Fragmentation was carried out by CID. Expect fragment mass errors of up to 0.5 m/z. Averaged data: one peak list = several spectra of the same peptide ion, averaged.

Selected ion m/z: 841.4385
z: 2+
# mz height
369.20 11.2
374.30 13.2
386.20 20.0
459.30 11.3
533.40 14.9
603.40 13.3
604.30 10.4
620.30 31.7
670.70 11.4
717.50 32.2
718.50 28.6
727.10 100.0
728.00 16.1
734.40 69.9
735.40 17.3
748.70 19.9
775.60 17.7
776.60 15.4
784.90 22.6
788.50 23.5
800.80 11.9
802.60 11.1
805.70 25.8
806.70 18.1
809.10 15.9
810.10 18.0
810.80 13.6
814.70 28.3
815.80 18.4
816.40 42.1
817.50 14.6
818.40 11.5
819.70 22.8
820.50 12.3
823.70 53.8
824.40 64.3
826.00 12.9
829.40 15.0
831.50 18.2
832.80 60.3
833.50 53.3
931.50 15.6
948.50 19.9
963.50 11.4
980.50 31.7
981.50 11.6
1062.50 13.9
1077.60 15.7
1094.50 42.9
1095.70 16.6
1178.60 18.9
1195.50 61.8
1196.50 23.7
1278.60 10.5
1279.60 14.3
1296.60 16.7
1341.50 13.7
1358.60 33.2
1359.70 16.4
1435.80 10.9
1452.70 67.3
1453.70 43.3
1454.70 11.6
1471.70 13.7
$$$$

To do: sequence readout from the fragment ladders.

Precursor at m/z 841.4385 and 2+, hence neutral mass 1680.862 Da.

The y ladder begins at 19.018 (water plus a proton) and is read from the C-terminus:
y(n) 386.20: +367.18 = an open gap
y(n) 533.40: +147.20 = F
y(n) 620.30: +86.90 = S
y(n) 734.40: +114.10 = N
y(n) 833.50: +99.10 = V
y(n) 980.50: +147.00 = F
y(n) 1094.50: +114.00 = N
y(n) 1195.50: +101.00 = T
y(n) 1358.60: +163.10 = Y
y(n) 1471.70: +113.10 = L/I
MH+ minus the last y ion: 210.17 = possibly L/I + P

b ions read from the N-terminal end; the starting point is a proton (1.007):
b(n) 948.50: +947.49 = an open gap
b(n) 1062.50: +114.00 = N
b(n) 1296.60: +234.10 = an open gap
b(n) 1452.70: +156.10 = R
From the last b ion to the whole peptide (MH+, less water): 211.16 = possibly N + P

Partial sequence: [210.17 Da]LYTNFVNSFR[211.16 Da]. Leu and Ile weigh the same, so both are written L.

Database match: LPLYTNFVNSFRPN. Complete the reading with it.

210.17: LP, 210.137 by calculation
211.16: PN, 211.096 by calculation
Calculated mass 1680.862 Da; observed 1680.862 Da.

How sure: 99%
Annotated peaks: 369.20 y3-NH3, 386.20 y3, 459.30 a4, 533.40 y4, 620.30 y5, 727.10 b12²⁺, 734.40 y6, 735.40 y6+i, 784.90 y13²⁺, 816.40 y7-NH3, 817.50 y7-NH3+i, 831.50 b7-H2O, 832.80 p-H2O²⁺, 833.50 y7, 931.50 b8-NH3, 948.50 b8, 963.50 y8-NH3, 980.50 y8, 981.50 y8+i, 1062.50 b9, 1094.50 y9, 1095.70 y9+i, 1195.50 y10, 1196.50 y10+i, 1278.60 b11-H2O, 1279.60 b11-NH3, 1296.60 b11, 1358.60 y11, 1359.70 y11+i, 1435.80 b12-NH3, 1452.70 b12, 1453.70 b12+i, 1471.70 y12